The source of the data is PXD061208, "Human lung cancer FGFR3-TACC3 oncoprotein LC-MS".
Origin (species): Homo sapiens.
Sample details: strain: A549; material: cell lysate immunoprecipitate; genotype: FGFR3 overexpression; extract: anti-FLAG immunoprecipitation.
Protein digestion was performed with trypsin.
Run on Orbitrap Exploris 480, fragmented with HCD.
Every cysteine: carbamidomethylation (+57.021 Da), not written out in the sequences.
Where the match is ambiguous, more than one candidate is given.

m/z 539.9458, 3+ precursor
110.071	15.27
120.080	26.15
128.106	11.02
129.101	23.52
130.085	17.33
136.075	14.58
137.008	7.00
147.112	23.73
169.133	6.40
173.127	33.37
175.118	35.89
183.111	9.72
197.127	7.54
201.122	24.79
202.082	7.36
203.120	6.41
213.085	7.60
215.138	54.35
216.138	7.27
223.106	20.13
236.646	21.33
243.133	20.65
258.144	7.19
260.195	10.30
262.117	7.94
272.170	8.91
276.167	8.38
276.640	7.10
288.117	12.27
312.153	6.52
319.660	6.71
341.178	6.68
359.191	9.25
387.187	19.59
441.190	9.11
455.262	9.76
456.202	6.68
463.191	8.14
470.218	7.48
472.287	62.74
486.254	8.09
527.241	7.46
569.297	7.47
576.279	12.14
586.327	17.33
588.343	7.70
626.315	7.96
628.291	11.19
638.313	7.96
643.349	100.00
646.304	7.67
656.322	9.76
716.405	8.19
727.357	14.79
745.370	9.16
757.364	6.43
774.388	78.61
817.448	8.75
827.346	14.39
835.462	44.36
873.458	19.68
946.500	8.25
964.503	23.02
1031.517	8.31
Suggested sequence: VTADVTSAVMGNPVTR
Reliability: very high, 99%
Runners-up: -
Modifications: none | Mass error: -2.2 ppm | Bonds covered: 11 of 15 | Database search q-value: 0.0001 | Protein: SCY1-like protein 2 (SCYL2, Q6P3W7) | Residues: 15-30 | Species: Homo sapiens | Residues whose order the peaks leave open: V1-T2, A3-D4, S7-A8, P13-V14
Annotation: 643.349 -> y6; 774.388 -> y7; 472.287 -> y4; 175.118 -> y1; 173.127 -> a2; 201.122 -> b2; 236.646 -> y4^2+; 873.458 -> y8; 387.187 -> b4; 586.327 -> y5; 727.357 -> b8-18; 288.117 -> int TAD; 455.262 -> y4-17; 656.322 -> b7-18; 183.111 -> b2-18; 359.191 -> a4; 745.370 -> b8; 276.167 -> y2; 1031.517 -> y10; 486.254 -> b5; 197.127 -> int PV; 258.144 -> int SAV; 757.364 -> y7-17; 169.133 -> int PV-28